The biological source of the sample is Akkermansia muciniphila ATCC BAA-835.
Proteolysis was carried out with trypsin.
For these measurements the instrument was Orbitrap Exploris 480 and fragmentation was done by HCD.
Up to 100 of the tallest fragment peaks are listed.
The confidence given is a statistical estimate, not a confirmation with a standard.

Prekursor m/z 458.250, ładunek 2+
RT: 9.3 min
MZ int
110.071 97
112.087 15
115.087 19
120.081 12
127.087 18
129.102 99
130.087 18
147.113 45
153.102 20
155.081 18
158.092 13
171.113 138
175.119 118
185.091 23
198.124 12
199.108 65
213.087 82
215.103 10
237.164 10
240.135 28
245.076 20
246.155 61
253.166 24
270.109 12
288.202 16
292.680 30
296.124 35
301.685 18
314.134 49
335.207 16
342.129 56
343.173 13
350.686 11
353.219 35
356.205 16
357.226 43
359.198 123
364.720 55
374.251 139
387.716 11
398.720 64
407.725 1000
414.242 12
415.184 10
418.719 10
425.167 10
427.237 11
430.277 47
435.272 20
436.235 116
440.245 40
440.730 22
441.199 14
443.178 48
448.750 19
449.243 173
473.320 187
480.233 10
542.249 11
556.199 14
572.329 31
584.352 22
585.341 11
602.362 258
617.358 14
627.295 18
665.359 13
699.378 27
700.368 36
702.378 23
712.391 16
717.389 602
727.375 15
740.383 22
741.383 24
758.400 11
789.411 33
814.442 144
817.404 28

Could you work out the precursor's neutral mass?
914.485 Da. Working: subtract the proton mass 1.00728 from the m/z, then multiply by 2.

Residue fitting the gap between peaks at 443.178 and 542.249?
Between the peaks lies a gap of 99.071, matching valine (V), for which the residue mass is 99.068.

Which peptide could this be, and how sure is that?
TPDEVKAR
Estimated confidence: 0.99
Could also be: nothing close

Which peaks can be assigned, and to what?
immonium R-NH3 at 112.09; y1-NH3 at 158.09; a2 at 171.11; y1 at 175.12; int(PD-CO) at 185.09; b2 at 199.11; int(PD) at 213.09; y4²⁺ at 237.16; int(DE) at 245.08; y2 at 246.16; y5-H2O²⁺ at 292.68; b3-H2O at 296.12; y5²⁺ at 301.69; b3 at 314.13; int(PDE) at 342.13; y6-NH3²⁺ at 350.69; y3-NH3 at 357.23; y6²⁺ at 359.20; y3 at 374.25; y7-H2O²⁺ at 398.72; y7²⁺ at 407.73; a4 at 415.18; b4-H2O at 425.17; int(PDEV) at 441.20; b4 at 443.18; prec-H2O²⁺ at 449.24; y4 at 473.32; b5 at 542.25; y5-H2O at 584.35; y5-NH3 at 585.34; y5 at 602.36; y6-H2O at 699.38; y6-NH3 at 700.37; y6 at 717.39; b7 at 741.38; y7 at 814.44

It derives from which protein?
Uncharacterized protein (Amuc_1426, B2UKX5), residues 70 to 77.

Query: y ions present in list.
y1, y2, y3, y4, y5, y6 and y7.